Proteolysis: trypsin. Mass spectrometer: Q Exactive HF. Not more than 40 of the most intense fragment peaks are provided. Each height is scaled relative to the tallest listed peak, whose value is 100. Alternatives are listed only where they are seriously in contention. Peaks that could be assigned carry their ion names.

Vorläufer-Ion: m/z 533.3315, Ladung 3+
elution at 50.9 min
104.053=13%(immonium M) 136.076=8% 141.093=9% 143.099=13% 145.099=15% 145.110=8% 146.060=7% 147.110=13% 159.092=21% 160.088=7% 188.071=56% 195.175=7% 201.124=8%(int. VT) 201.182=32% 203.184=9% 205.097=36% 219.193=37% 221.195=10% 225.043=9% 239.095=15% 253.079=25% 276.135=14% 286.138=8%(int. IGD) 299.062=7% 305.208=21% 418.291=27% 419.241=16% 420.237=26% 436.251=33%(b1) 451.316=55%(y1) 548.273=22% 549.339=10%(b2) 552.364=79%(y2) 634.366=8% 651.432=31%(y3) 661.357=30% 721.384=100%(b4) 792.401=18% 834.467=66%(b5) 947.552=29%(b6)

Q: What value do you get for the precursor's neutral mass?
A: Mass (neutral) 1596.973 Da, computed as (m/z − 1.00728) × 3.

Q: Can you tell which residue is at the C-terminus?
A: K, that is, lysine.

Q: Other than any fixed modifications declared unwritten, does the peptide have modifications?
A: Yes, the peptide is modified: an iTRAQ 8-plex tag on the N-terminus and an iTRAQ 8-plex tag on K9.

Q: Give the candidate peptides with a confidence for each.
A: (itraq8)-MIGDLLVTK(itraq8)
Est. probability: 99%
Runners-up: none in contention

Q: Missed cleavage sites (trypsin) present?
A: Count: 0.